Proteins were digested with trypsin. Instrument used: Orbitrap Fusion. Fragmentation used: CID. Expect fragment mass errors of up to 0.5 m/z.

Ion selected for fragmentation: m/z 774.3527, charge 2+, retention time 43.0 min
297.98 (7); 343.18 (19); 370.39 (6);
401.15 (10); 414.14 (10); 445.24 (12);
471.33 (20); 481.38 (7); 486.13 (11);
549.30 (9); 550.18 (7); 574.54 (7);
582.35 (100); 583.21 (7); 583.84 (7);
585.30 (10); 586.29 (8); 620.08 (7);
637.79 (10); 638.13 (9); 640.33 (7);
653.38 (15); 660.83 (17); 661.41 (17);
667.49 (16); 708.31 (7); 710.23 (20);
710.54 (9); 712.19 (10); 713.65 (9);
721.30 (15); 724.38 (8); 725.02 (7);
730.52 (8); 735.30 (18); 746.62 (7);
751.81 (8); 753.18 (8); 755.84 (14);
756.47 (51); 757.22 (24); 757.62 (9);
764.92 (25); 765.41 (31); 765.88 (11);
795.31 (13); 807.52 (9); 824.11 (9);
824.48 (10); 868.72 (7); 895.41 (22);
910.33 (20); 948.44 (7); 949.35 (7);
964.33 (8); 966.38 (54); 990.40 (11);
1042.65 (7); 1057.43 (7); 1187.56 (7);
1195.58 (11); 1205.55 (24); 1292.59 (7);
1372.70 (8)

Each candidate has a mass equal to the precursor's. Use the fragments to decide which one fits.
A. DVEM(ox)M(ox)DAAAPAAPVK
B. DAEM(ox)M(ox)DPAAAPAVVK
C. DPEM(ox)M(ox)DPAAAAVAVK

Pick A, DVEM(ox)M(ox)DAAAPAAPVK. Series b and y, matched ions: 15 for A, 2 for B and 1 for C.

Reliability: confident, 99%
Peak assignments: y3 343.18 | y4 414.14 | y6 582.35 | y6 13C 583.21 | b5-H2O 620.08 | b5 638.13 | y7 653.38 | y13(2+) 667.49 | y8 724.38 | b6-H2O 735.30 | b6 753.18 | precursor-H2O(2+) 765.41 | y9 795.31 | b7 824.48 | b8 895.41 | y10 910.33 | b9-H2O 948.44 | b9-NH3 949.35 | b9 966.38 | y11 1057.43 | b12 1205.55